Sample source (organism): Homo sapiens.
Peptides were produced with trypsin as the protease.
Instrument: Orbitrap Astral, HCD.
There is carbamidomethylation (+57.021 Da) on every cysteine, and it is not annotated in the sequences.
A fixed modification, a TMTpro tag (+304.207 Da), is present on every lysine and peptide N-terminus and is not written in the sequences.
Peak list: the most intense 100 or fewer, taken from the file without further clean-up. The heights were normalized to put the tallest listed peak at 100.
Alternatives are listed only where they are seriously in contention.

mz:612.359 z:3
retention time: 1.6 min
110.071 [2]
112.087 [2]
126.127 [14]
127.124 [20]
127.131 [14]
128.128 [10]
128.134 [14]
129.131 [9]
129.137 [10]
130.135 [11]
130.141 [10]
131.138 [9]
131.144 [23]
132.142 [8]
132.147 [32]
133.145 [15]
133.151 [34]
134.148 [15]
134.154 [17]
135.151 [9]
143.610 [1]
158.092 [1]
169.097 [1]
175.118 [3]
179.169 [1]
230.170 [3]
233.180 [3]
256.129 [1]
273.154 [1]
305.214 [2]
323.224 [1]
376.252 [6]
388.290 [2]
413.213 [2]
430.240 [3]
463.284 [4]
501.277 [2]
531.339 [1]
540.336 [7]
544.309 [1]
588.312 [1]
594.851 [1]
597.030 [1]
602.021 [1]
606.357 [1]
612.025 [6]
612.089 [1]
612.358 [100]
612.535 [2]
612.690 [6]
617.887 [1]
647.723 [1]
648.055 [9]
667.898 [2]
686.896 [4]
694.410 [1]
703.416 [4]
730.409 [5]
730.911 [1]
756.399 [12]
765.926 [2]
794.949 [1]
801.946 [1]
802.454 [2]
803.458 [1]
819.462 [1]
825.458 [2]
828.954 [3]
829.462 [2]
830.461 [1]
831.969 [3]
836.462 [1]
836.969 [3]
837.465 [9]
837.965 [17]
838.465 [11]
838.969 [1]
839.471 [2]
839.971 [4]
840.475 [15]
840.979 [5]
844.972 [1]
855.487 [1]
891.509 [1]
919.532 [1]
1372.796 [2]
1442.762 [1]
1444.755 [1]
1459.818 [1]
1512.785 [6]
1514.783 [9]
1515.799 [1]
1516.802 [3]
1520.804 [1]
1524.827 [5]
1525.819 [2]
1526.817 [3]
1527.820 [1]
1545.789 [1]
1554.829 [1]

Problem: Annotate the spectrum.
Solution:
ion	m/z
precursor+++	612.358
reporter	133.151
reporter	132.147
reporter	131.144
reporter	127.124
reporter	134.154
reporter	134.148
reporter	133.145
reporter	126.127
reporter	127.131
reporter	128.134
y8+	756.399
reporter	130.135
reporter	129.137
reporter	130.141
reporter	128.128
reporter	131.138
reporter	129.131
reporter	135.151
reporter	132.142
b5++	540.336
precursor+++ 13C	612.690
b1+	376.252
y12++	730.409
b2+	463.284
b9++	703.416
y11++	686.896
y1+	175.118
y4+	430.240
cleaved tag	305.214
y5+	501.277
imm R-NH3	112.087
y4-NH3+	413.213
y11+	1372.796
b8++	667.898
b9-H2O++	694.410
y9++	594.851
int. PAS	256.129
y6+	588.312
y1-NH3+	158.092
b5-H2O++	531.339
y12++ 13C	730.911
y12+	1459.818
precursor-H2O+++	606.357

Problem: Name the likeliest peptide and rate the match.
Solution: ASPSKPASAPASR (confidence 99%)

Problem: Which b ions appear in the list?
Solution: b1, b2, b5, b8 and b9.

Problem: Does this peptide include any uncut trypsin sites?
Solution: None.

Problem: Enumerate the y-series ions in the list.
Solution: y1, y4, y5, y6, y8, y9, y11 and y12.